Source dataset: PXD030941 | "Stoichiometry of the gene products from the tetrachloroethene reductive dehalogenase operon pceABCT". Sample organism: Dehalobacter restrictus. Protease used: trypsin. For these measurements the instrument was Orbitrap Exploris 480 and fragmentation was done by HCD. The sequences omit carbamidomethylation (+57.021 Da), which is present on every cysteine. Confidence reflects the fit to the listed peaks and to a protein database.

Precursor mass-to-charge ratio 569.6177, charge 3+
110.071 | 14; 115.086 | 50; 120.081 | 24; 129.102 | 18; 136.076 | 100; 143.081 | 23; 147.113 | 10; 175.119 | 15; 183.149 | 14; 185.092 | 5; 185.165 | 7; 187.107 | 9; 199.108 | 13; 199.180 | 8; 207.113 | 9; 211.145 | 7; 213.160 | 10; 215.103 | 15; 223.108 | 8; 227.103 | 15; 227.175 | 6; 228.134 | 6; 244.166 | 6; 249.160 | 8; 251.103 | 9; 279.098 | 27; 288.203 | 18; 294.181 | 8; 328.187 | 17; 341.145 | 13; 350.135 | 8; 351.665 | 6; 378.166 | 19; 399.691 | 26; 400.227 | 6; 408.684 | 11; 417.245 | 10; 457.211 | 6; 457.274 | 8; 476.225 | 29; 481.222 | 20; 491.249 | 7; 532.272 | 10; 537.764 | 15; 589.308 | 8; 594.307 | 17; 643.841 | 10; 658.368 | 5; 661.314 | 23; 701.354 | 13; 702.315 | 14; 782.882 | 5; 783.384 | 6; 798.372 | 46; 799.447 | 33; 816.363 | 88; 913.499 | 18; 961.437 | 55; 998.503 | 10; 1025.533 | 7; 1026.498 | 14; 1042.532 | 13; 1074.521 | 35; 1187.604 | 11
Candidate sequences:
1. AAYDVLLYHEDEIR | high
Chemical formula: C77H115N19O25
Calculated monoisotopic mass: 1705.8312 Da
Matched intensity: 60%
Bonds covered: 12 of 13
Species: Dehalobacter restrictus
Observed mass: 1705.831 Da
Fragment assignments:
y1 175.119
y2 288.203
y3 417.245
y4 532.272
y5 661.314
y6 798.372
y6^2+ 399.691
y7 961.437
y7^2+ 481.222
y8 1074.521
y8^2+ 537.764
y9 1187.604
y9^2+ 594.307
y10^2+ 643.841
y11^2+ 701.354
y12^2+ 782.882
b2 143.081
a2 115.086
int. VL-CO 185.165
int. DV-CO 187.107
int. LL-CO 199.180
int. VL 213.160
int. DV 215.103
int. LL 227.175
int. YD-CO 251.103
int. YD 279.098
int. DVL 328.187
int. AYD 350.135
int. YDV 378.166
int. YDVL 491.249
immonium H 110.071
immonium Y 136.076
y12^2+ 13C 783.384